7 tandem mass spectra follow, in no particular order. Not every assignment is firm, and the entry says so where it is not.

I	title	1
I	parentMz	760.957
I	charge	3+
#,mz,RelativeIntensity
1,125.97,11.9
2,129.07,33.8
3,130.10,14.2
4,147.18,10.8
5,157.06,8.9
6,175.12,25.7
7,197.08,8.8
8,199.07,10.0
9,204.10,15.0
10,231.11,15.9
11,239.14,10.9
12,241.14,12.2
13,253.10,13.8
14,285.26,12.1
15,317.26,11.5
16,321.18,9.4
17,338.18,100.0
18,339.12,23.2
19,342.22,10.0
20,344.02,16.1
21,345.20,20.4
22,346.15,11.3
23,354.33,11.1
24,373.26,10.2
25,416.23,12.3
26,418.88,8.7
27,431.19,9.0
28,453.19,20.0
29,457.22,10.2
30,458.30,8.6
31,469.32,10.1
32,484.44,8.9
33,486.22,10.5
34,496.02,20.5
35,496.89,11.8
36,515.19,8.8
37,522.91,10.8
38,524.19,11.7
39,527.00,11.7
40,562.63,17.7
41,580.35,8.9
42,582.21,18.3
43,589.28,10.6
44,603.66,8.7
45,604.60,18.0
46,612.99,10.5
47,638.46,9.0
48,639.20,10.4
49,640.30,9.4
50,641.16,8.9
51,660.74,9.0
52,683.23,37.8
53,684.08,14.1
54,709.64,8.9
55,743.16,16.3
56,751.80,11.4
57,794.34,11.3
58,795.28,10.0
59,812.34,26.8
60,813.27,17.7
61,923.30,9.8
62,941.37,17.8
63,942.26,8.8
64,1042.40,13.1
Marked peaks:
175.12 → y1
338.18 → y2
453.19 → y3
582.21 → y4
683.23 → y5
812.34 → y6
941.37 → y7
1042.40 → y8
129.07 → b2^2+
562.63 → b9^2+
157.06 → y1-H2O
321.18 → y2-NH3
794.34 → y6-H2O
239.14 → b2-H2O
923.30 → b16-H3PO4^2+ or y7-H2O
684.08 → y5 iso1
942.26 → y7 iso1
Possible identities:
* QKFHDS[+79.9663]EGDDTEETEDYR	likely, 80%
* QKFHDSEGDDT[+79.9663]EETEDYR	long shot, 15%

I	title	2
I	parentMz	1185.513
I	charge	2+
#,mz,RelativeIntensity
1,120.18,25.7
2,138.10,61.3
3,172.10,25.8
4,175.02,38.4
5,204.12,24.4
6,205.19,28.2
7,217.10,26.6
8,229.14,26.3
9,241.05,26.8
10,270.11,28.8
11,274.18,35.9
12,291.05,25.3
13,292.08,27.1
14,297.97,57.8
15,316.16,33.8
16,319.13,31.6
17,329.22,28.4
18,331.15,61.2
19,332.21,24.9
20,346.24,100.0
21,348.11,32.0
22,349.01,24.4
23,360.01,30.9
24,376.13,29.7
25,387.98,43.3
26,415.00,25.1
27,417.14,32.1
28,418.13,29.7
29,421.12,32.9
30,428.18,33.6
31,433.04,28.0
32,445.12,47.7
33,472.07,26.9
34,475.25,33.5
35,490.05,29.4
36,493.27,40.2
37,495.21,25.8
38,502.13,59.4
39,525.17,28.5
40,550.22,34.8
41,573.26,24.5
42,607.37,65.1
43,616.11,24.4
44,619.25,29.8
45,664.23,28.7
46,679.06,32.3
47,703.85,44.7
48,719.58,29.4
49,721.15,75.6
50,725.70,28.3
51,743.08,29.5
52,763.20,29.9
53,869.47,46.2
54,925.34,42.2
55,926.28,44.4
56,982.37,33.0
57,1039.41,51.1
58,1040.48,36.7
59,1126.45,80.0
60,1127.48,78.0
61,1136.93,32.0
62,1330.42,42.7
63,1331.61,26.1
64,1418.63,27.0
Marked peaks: none
Possible identities: unidentified

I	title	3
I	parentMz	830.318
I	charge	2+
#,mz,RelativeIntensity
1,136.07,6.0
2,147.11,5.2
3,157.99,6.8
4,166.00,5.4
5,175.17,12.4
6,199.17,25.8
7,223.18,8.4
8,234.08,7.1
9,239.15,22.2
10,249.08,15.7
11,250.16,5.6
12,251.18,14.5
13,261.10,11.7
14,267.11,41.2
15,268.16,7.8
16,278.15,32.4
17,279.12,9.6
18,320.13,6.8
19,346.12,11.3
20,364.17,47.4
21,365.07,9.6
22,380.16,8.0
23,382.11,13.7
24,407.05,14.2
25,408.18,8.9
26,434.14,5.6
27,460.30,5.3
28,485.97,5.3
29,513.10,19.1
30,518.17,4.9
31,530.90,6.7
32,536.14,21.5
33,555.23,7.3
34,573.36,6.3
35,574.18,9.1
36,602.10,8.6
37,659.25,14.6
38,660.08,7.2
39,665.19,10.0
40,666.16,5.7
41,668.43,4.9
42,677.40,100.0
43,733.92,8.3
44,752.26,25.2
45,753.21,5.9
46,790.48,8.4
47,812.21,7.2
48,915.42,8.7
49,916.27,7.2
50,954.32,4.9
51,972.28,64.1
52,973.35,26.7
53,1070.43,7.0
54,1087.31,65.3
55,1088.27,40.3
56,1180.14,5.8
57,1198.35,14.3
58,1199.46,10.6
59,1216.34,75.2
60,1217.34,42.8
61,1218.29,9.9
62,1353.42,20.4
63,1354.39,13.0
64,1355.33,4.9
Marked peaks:
175.17 → y1
278.15 → y2
407.05 → y3
536.14 → y4
364.17 → b3
157.99 → y1-NH3
261.10 → y2-NH3
518.17 → y4-H2O
954.32 → y8-H3PO4
1198.35 → y10-H3PO4
668.43 → y11-H3PO4^2+
346.12 → b3-H2O
199.17 → a2
665.19 → y5 or b6
136.07 → imm(Y)
365.07 → b3 iso1
1199.46 → y10-H3PO4 iso1
Possible identities:
* IIHEDGYS[+79.9663]EEECR	very likely, 95%

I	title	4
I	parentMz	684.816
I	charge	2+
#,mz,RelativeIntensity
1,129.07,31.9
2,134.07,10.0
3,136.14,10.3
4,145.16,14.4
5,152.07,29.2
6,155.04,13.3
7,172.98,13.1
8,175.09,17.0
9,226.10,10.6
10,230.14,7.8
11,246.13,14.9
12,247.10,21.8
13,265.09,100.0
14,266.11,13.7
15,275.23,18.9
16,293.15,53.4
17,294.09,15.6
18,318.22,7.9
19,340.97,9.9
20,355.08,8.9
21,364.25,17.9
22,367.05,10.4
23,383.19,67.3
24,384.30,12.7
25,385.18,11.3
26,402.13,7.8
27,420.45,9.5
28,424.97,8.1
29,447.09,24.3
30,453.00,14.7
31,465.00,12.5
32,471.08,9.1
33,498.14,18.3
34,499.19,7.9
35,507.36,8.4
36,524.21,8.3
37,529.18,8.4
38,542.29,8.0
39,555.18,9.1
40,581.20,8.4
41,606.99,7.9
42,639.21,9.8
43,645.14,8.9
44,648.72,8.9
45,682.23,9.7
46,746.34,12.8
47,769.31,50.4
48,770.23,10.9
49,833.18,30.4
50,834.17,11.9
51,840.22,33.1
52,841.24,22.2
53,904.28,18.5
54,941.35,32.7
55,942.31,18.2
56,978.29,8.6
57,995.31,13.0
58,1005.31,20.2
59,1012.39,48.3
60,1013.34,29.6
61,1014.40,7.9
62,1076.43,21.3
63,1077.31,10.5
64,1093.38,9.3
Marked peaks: none
Possible identities: unidentified

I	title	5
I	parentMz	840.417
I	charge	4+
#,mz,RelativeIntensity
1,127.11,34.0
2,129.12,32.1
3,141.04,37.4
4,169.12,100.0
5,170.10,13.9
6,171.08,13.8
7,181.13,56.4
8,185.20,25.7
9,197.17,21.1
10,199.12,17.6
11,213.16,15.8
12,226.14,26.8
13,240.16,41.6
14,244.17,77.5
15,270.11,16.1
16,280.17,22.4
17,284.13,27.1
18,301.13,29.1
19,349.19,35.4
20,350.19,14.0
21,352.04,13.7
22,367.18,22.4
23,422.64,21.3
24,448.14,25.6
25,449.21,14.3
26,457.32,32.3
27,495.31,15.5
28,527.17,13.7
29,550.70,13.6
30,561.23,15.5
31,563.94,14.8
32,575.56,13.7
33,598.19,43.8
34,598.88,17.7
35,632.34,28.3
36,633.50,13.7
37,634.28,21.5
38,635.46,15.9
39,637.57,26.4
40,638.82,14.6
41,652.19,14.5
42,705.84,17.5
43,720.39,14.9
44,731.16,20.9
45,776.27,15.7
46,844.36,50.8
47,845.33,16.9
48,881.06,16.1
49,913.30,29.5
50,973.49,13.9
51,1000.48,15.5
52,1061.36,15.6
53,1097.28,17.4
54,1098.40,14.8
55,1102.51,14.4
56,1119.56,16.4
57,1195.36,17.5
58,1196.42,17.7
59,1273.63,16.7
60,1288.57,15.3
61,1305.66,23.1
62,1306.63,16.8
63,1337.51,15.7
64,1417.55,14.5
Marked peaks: none
Possible identities: unidentified

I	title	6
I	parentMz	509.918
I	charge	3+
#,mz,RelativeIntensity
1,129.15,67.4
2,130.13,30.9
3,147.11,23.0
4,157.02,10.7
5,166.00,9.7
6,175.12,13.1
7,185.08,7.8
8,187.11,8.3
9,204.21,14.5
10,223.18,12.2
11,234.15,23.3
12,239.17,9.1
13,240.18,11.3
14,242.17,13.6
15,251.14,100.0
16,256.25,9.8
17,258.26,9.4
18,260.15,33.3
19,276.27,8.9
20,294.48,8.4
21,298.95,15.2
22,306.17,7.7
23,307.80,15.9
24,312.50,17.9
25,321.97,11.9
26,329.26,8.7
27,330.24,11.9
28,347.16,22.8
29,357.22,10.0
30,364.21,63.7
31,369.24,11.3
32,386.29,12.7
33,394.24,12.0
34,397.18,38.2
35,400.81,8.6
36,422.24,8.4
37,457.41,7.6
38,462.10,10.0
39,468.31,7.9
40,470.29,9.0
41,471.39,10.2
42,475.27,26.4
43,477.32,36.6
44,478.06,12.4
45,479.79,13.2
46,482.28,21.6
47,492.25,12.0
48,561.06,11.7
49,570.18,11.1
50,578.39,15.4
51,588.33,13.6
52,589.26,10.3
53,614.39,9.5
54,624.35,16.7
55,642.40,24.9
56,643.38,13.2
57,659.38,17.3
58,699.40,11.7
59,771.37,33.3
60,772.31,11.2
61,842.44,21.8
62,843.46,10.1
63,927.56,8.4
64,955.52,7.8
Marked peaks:
147.11 → y1
276.27 → y2
347.16 → y3
475.27 → y4
588.33 → y5
659.38 → y6
330.24 → y6^2+
256.25 → b2
357.22 → b3
457.41 → y4-H2O
239.17 → b2-NH3
468.31 → b4-H2O
771.37 → b7-H3PO4
955.52 → b9-H3PO4
329.26 → a3 or y3-H2O
642.40 → b12-H3PO4^2+ or y6-NH3
477.32 → prec-H3PO4^3+
772.31 → b7-H3PO4 iso1
Possible identities:
* VRTES[+79.9663]SEALKAEK	toss-up, 55%
* VRTESS[+79.9663]EALKAEK	long shot, 35%
* VRT[+79.9663]ESSEALKAEK	long shot, 10%

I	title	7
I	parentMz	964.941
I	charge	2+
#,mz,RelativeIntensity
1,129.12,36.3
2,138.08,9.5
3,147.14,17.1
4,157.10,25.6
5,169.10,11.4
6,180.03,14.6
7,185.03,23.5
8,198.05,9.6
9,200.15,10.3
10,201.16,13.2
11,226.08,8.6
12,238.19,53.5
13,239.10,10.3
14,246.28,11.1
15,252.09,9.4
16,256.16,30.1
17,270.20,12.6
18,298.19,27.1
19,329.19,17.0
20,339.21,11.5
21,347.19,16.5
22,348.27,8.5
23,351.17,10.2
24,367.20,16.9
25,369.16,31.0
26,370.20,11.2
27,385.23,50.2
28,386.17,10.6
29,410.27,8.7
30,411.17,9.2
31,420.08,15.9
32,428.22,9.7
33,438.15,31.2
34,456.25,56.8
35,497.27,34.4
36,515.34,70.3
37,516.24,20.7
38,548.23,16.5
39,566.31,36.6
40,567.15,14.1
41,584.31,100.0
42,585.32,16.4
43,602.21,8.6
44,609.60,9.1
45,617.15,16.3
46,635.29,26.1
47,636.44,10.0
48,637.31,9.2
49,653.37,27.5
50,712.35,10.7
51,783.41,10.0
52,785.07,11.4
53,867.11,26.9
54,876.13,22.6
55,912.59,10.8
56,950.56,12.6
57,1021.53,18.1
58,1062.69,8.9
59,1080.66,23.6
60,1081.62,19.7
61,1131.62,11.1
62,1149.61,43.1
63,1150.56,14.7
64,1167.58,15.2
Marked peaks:
147.14 → y1
246.28 → y2
347.19 → y3
515.34 → y5
185.03 → b2
256.16 → b3
385.23 → b4
456.25 → b5
584.31 → b6
129.12 → y1-H2O
783.41 → y8-H3PO4
1080.66 → y11-H3PO4
238.19 → b3-H2O
367.20 → b4-H2O
438.15 → b5-H2O
566.31 → b6-H2O
653.37 → b7-H3PO4
950.56 → b10-H3PO4
1021.53 → b11-H3PO4
1149.61 → b12-H3PO4
157.10 → a2
428.22 → a5
912.59 → y9-H3PO4 or y17-H2O^2+
386.17 → b4 iso1
516.24 → y5 iso1
567.15 → b6-H2O iso1
585.32 → b6 iso1
1150.56 → b12-H3PO4 iso1
Possible identities:
* SPAEAKS[+79.9663]PAEAKS[+79.9663]PATVK	near certain, 98%

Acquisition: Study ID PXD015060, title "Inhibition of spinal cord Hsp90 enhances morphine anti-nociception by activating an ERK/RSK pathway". Sample source (organism): Mus musculus. Note that the instrument was Orbitrap Fusion Lumos. Fragments were measured at unit resolution, so match them within 0.5 m/z.